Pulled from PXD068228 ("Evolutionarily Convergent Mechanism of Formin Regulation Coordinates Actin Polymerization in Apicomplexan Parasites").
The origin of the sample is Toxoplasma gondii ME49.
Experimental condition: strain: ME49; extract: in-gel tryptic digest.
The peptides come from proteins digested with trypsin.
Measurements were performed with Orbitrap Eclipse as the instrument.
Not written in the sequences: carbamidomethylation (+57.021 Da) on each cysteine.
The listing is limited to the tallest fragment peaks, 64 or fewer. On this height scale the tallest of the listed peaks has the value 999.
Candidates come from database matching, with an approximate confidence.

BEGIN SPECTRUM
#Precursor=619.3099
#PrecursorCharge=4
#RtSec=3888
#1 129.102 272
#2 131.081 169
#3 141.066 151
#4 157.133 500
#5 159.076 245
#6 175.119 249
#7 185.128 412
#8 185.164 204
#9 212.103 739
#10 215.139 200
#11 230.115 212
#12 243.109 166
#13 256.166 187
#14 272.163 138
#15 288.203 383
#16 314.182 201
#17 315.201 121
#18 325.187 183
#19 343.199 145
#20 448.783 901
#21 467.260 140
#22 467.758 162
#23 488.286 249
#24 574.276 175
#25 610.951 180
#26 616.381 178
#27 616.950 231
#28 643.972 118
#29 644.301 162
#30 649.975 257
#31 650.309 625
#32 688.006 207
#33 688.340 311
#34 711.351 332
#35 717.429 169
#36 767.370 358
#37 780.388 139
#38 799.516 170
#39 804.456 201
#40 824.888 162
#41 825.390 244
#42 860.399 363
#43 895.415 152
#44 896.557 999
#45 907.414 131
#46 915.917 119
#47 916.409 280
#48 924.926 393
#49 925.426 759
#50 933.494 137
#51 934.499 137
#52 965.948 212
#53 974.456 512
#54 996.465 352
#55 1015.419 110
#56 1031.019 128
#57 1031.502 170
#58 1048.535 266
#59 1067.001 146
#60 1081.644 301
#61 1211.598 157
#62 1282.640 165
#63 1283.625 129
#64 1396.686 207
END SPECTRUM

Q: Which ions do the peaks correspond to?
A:
  175.119 y1 +R
  288.203 y2 +I
  488.286 y4 +AE
  616.381 y5 +K
  717.429 y6 +T
  804.456 y7 +S
  933.494 y8 +E
  467.260 y8²⁺
  1048.535 y9 +D
  1211.598 y10 +Y
  1282.640 y11 +A
  1396.686 y12 +N
  767.370 y13²⁺ +H
  824.888 y14²⁺ +D
  860.399 y15²⁺ +A
  924.926 y16²⁺ +E
  616.950 y16³⁺
  974.456 y17²⁺ +V
  649.975 y17³⁺
  711.351 y19³⁺ +AI
  159.076 b2 +AS
  230.115 b3 +A
  343.199 b4 +L
  1031.502 y9-NH3
  915.917 y16-H2O²⁺
  916.409 y16-NH3²⁺
  965.948 y17-NH3²⁺
  141.066 b2-H2O
  212.103 b3-H2O
  325.187 b4-H2O
  131.081 a2
  157.133 AL-CO internal
  185.128 AL internal
  256.166 ALA internal
  272.163 SAL internal
  467.758 y8²⁺ M+1
  825.390 y14²⁺ M+1
  925.426 y16²⁺ M+1
  934.499 y8 M+1

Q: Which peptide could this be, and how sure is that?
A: ASALAIVEADHNAYDESTKAEIR
Confidence: near certain, 99%

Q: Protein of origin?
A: Splicing factor 3b, subunit 3, putative (TGME49_230960, A0A125YIG4), residues 814 to 836.